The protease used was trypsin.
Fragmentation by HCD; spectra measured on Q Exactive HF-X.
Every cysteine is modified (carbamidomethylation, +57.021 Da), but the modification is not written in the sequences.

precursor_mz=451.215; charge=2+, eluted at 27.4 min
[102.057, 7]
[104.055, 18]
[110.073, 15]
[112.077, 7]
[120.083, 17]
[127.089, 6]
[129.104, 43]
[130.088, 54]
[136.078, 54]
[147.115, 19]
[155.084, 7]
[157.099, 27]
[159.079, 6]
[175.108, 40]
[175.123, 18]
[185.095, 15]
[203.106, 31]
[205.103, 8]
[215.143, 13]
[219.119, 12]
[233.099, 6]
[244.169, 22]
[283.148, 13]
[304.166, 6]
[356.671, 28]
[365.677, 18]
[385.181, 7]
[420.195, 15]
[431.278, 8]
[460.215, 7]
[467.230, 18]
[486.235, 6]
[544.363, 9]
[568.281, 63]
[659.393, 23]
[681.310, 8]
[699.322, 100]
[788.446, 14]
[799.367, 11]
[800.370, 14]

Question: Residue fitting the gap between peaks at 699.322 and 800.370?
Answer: Here the gap is 101.048, a match for threonine (T) with its residue mass of 101.048.

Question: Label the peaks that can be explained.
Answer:
ion	m/z
y5	699.322
y4	568.281
immonium Y	136.078
a2	175.108
b2	203.106
y1	175.123
y3	467.230
immonium M	104.055
b2-18	185.095
y6	800.370
y5-18	681.310
internal-TM-28	205.103
immonium E	102.057
internal-TM	233.099
y2	304.166

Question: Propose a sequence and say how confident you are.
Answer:
1. TTMTYER | near certain

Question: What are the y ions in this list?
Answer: y1, y2, y3, y4, y5 and y6.

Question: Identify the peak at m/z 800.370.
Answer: m/z 800.370 represents y6, namely the last 6 residues (TMTYER), charge 1+.

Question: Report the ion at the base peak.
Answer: Ion y5 is the peak at m/z 699.322: the last 5 residues (MTYER), charge 1+.